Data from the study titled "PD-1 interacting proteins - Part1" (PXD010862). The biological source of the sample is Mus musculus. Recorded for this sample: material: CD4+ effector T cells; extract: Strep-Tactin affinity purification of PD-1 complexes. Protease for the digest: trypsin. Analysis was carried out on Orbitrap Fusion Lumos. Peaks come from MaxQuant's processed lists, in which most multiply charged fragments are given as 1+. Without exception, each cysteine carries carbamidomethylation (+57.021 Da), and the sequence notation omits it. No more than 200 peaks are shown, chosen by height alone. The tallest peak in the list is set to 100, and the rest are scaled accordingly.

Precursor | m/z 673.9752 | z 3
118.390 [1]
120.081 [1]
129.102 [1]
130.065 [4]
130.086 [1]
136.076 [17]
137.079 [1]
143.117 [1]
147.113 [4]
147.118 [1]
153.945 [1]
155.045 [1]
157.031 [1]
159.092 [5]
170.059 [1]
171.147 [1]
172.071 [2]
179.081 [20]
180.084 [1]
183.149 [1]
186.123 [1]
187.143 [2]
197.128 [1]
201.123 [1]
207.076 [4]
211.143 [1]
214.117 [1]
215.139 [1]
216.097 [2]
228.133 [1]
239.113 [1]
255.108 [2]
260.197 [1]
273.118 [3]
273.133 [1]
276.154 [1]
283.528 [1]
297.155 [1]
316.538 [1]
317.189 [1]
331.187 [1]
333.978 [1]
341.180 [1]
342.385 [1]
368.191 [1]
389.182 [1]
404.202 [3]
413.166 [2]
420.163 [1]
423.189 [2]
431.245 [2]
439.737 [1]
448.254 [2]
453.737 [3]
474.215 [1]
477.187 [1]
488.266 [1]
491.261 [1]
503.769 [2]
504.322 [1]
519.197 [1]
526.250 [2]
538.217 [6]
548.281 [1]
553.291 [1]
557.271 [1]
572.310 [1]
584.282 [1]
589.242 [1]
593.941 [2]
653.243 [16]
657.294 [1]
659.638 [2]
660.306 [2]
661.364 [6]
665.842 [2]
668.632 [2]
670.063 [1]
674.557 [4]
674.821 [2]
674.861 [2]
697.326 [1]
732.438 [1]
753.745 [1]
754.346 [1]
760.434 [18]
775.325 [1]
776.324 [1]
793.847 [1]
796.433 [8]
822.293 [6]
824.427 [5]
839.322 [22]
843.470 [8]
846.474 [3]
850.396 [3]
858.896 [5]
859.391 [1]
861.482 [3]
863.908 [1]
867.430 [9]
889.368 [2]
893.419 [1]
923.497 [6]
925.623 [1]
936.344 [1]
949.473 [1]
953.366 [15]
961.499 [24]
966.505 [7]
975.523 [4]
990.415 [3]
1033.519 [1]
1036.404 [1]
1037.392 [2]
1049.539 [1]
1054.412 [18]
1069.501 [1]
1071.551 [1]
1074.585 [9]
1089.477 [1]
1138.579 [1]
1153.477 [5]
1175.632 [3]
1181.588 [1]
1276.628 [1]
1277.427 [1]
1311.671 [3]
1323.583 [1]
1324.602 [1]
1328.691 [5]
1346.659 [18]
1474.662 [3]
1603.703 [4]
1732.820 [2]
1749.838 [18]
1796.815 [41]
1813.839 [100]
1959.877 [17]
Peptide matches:
- (carb)-YPIEHGIITNWDDM(ox)EK, 90%
Mods: carbamylation on the N-terminus and oxidation on M14
Precursor error: -0.3 ppm
Matched intensity: 59%
Cleavages seen: 12 of 15
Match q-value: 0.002
Observed mass: 2018.904 Da
Residues the ladder does not order: H5-I8
Fragment annotation:
* 129.102 = y1-H2O
* 130.086 = y1-NH3
* 136.076 = imm Y
* 137.079 = imm Y 13C
* 147.113 = y1
* 159.092 = imm W
* 179.081 = a1
* 180.084 = a1 13C
* 183.149 = int. PI-CO
* 187.143 = int. IT-CO
* 197.128 = int. IT-H2O
* 207.076 = b1
* 211.143 = int. PI
* 215.139 = int. IT
* 216.097 = int. TN
* 276.154 = y2
* 420.163 = y6(2+)
* 423.189 = y3
* 474.215 = y4-CH4SO
* 477.187 = y7(2+)
* 519.197 = y8-NH3(2+)
* 538.217 = y4
* 589.242 = y5-CH4SO
* 653.243 = y5
* 660.306 = y11-H2O(2+)
* 775.325 = y6-CH4SO
* 793.847 = y13-NH3(2+)
* 822.293 = y6-NH3
* 839.322 = y6
* 858.896 = y14(2+)
* 859.391 = y14(2+) 13C
* 889.368 = y7-CH4SO
* 936.344 = y7-NH3
* 953.366 = y7
* 966.505 = b8
* 990.415 = y8-CH4SO
* 1036.404 = y8-H2O
* 1037.392 = y8-NH3
* 1049.539 = b9-H2O
* 1054.412 = y8
* 1181.588 = b10
* 1474.662 = y12
* 1603.703 = y13
* 1749.838 = y15-CH4SO
* 1796.815 = y15-NH3
* 1813.839 = y15